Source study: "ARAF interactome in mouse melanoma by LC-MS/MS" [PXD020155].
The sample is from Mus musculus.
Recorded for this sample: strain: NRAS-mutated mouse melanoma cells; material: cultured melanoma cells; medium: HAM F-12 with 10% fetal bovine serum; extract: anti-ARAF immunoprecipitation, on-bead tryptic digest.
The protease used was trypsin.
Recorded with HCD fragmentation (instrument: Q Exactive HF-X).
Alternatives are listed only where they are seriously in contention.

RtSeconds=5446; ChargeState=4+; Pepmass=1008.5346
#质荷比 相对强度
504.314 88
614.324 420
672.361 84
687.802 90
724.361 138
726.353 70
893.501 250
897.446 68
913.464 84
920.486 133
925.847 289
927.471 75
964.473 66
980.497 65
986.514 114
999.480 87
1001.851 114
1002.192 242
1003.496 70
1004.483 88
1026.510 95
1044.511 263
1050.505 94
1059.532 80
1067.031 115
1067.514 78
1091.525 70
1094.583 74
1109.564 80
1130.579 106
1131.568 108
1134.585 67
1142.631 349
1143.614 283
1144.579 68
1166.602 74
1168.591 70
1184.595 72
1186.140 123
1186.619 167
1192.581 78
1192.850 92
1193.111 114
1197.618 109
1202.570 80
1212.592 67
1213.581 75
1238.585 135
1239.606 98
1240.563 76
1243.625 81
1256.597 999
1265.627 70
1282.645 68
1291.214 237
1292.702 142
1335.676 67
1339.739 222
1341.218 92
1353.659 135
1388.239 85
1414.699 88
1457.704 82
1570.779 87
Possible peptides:
1. EYTVRFTFPDPPPLSPPVLGLHGVTFGYEGQKPLFK [highly likely, 90%]
PTMs: none; Error: +1.5 ppm; Bond coverage: 9 of 35; Order not fixed by the main ion series: E1-T7, P9-D10, P13-L14, P16-F26, G27-K32, P33-K36
Peaks accounted for: b10 at 1256.597 | y21^2+ at 1142.631 | y26^3+ at 925.847 | b8 at 1044.511 | y25^3+ at 893.501 | y24^2+ at 1291.214 | y25^2+ at 1339.739 | b11 at 1353.659 | b10-H2O at 1238.585 | y22^2+ at 1186.140 | b8-H2O at 1026.510 | y4 at 504.314 | y26^2+ at 1388.239 | y10 at 1166.602 | b7 at 897.446